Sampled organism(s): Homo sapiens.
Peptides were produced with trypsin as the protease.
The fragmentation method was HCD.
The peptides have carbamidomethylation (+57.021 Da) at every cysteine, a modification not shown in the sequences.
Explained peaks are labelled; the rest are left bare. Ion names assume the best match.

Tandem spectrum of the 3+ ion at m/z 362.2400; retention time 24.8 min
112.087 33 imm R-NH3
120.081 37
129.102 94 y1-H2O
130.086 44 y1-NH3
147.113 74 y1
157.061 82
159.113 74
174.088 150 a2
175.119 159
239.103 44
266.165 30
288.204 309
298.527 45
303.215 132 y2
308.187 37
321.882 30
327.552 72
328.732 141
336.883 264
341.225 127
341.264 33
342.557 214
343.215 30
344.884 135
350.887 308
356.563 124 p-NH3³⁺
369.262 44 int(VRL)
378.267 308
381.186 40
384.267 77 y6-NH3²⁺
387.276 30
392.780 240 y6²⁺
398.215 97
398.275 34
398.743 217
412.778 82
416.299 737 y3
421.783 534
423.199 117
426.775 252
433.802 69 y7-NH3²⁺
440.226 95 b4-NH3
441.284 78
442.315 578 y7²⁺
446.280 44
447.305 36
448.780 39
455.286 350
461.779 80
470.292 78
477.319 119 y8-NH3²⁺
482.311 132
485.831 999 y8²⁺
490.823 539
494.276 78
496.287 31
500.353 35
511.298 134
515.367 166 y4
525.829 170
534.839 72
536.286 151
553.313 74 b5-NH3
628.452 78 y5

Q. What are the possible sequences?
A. NSVRLVIRK
Probability correct: 0.90
Competing matches: -